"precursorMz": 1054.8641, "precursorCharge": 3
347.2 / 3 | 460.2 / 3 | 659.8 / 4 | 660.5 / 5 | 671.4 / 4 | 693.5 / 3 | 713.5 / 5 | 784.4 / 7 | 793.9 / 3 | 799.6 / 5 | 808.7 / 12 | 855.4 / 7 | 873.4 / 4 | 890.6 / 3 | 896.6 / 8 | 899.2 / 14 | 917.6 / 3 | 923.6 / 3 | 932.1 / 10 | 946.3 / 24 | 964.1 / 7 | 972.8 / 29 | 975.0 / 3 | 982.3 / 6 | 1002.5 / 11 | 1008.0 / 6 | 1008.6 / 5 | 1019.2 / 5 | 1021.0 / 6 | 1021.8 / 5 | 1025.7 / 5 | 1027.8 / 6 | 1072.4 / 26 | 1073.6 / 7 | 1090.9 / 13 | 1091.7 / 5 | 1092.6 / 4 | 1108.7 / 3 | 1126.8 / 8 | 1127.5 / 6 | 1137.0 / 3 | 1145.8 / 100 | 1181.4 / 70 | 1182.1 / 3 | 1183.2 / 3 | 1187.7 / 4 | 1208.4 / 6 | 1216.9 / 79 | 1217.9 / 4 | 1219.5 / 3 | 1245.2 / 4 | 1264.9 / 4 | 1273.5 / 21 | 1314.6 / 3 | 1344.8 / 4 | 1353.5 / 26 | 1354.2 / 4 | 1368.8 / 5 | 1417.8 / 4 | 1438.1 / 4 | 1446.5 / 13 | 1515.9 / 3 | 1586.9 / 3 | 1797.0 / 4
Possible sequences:
  SALGEC(cam)LAAFAGAFPIAFLETHLDKHNVY (prob. 0.99)
Calculated mass: 3161.5644 Da
Precursor mass error: +1.9 ppm
Share of listed intensity explained: 70%
Measured neutral mass: 3161.570 Da
Fragment matches: {"660.5": "y5", "1025.7": "y8", "1126.8": "y9", "1368.8": "y11", "1515.9": "y12", "1586.9": "y13", "793.9": "y13^2+", "1797.0": "y15", "899.2": "y15^2+", "972.8": "y16^2+", "1008.0": "y17^2+", "1072.4": "y19^2+", "1145.8": "y20^2+", "1181.4": "y21^2+", "1216.9": "y22^2+", "1273.5": "y23^2+", "1353.5": "y24^2+", "1417.8": "y25^2+", "1446.5": "y26^2+", "873.4": "b9", "1091.7": "b11", "1219.5": "b13", "1019.2": "b20^2+", "1108.7": "y9-H2O", "784.4": "b8-H2O", "855.4": "b9-H2O", "1002.5": "b10-H2O or y27^3+", "1092.6": "b11 13C"}

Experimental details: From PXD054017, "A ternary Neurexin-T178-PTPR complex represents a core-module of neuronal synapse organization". Organisms in this study: Mus musculus and Rattus norvegicus. Proteolysis was carried out with trypsin. Low-resolution MS/MS; allow 0.5 m/z on fragment masses.